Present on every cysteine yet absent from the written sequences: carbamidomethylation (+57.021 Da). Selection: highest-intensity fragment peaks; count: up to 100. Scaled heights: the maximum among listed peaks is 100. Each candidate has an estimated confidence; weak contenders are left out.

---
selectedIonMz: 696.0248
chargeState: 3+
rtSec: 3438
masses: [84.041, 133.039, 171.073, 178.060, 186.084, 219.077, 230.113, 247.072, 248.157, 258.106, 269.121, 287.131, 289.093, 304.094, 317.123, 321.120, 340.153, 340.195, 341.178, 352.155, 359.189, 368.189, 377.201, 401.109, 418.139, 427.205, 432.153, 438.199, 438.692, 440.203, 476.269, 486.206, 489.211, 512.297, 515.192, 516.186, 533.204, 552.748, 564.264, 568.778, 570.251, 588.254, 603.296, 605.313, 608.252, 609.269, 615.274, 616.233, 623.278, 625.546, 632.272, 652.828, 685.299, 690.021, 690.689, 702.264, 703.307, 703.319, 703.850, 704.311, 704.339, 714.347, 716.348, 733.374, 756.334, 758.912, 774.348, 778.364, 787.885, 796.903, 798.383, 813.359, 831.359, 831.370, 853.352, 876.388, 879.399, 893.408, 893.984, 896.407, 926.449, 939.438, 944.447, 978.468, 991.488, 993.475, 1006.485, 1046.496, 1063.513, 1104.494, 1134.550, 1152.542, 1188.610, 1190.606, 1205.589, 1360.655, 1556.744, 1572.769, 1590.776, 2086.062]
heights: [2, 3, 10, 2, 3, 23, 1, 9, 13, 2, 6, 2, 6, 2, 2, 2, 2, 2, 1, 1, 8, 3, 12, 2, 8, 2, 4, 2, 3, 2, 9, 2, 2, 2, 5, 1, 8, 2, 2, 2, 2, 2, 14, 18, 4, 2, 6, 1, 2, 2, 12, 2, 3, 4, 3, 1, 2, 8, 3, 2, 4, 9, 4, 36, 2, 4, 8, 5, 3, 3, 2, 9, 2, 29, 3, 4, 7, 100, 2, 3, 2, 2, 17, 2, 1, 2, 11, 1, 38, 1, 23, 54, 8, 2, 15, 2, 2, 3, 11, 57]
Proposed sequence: DSPGNVSLKPLVTGICGTDR
Conf.: 90%
Modifications: only the fixed ones
Molecular formula: C87H148N26O31S
Backbone bonds with an ion: 7 of 19
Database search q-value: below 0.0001
Species: Cuniculiplasma divulgatum
Assignments: 2086.062 [prec], 1188.610 [y11], 703.319 [y6-H2O], 879.399 [y8], 778.364 [y7], 690.021 [prec-H2O 3+], 608.252 [y5], 758.912 [y14 2+], 704.311 [y6-NH3], 893.984 [y17 2+], 978.468 [y9], 440.203 [y8 2+], 570.251 [b6]

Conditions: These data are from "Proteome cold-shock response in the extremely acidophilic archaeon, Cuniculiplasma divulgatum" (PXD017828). Origin (species): Cuniculiplasma divulgatum. Recorded for this sample: strain: S5 (JCM 30642T); material: cells; medium: modified DSMZ medium 88. Proteins were proteolysed with trypsin.